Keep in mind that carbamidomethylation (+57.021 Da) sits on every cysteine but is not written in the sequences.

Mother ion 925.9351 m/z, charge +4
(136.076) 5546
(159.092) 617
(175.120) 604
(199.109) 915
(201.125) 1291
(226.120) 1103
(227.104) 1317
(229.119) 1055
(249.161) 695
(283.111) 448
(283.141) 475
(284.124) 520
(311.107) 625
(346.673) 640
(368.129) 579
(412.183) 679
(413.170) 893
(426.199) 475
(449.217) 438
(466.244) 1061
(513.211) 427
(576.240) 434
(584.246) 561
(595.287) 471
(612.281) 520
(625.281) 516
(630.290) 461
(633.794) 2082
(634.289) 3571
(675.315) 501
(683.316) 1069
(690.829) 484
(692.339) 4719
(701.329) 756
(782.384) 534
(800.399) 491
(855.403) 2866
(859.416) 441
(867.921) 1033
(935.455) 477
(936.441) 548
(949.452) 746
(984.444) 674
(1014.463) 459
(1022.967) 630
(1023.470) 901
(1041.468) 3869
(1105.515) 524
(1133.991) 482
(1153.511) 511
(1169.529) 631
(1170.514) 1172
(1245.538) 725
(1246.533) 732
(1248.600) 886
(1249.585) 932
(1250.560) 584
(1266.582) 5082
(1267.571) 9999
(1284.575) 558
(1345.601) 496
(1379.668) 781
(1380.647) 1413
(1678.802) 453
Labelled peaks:
175.120  y1
466.244  y3
595.287  y4
692.339  y5
346.673  y5 2+
855.403  y6
984.444  y7
1041.468  y8
1170.514  y9
1267.571  y10
634.289  y10 2+
1380.647  y11
690.829  y11 2+
229.119  b2
630.290  b6
701.329  b7
800.399  b8
1248.600  b11
867.921  b16 2+
949.452  b17 2+
1022.967  b18 2+
449.217  y3-NH3
675.315  y5-NH3
625.281  y10-H2O 2+
1169.529  y19-H2O 2+
426.199  b5-H2O
612.281  b6-H2O
683.316  b7-H2O
782.384  b8-H2O
859.416  b16-NH3 2+
1014.463  b18-NH3 2+
201.125  a2
199.109  internal-PQ[Deamidated]-CO
227.104  internal-PQ[Deamidated]
283.111  internal-YM[Oxidation]-CO
284.124  internal-PQ[Deamidated]G
311.107  internal-YM[Oxidation]
368.129  internal-GYM[Oxidation]
413.170  internal-PQ[Deamidated]GE
136.076  immonium Y
159.092  immonium W
1023.470  b18 2+ iso1
Top hit: VEGGTWAVYERPNFAGYM[Oxidation]YILPQ[Deamidated]GEYPEYQR, very likely, 90%
Error: +3.6 ppm; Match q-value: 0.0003; Protein: Gamma-crystallin S (CRYGS, P22914); Neutral mass: 3699.711 Da

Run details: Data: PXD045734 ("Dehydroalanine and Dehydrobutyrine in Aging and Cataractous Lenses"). Sampled organism(s): Homo sapiens. Conditions of this sample: material: lens fiber cells; extract: urea-insoluble fraction. The digestion used trypsin. How were the spectra acquired? On Q Exactive, using HCD.